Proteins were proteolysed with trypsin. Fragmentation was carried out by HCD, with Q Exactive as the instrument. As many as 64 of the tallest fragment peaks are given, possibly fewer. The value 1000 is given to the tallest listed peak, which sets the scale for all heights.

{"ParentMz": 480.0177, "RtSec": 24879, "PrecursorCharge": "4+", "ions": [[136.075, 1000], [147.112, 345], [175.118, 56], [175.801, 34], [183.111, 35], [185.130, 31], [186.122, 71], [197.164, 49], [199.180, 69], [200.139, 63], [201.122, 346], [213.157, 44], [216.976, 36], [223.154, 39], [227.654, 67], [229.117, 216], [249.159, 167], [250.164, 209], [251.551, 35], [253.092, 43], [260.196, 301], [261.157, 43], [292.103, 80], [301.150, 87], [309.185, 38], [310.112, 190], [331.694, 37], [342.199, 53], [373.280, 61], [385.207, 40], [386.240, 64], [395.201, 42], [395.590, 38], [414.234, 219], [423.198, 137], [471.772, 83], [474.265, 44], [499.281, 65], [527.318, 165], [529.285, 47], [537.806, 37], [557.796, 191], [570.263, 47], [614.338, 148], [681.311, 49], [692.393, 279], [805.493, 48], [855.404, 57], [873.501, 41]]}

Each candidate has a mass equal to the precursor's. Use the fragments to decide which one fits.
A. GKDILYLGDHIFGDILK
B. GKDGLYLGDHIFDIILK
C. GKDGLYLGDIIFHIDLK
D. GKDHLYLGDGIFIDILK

GKDILYLGDHIFGDILK (A).

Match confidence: 99%
Interpreted peaks: imm. Y at 136.075, y(1) at 147.112, b(2) at 186.122, int. DI-28 at 201.122, int. DI at 229.117, int. DH at 253.092, y(2) at 260.196, int. IF at 261.157, b(3) at 301.150, int. GDH at 310.112, int. DIL at 342.199, y(3) at 373.280, a(4) at 386.240, b(4) at 414.234, int. LGDH at 423.198, y(8)^2+ at 471.772, b(5) at 527.318, y(9)^2+ at 529.285, y(10)^2+ at 557.796, y(11)^2+ at 614.338, y(6) at 692.393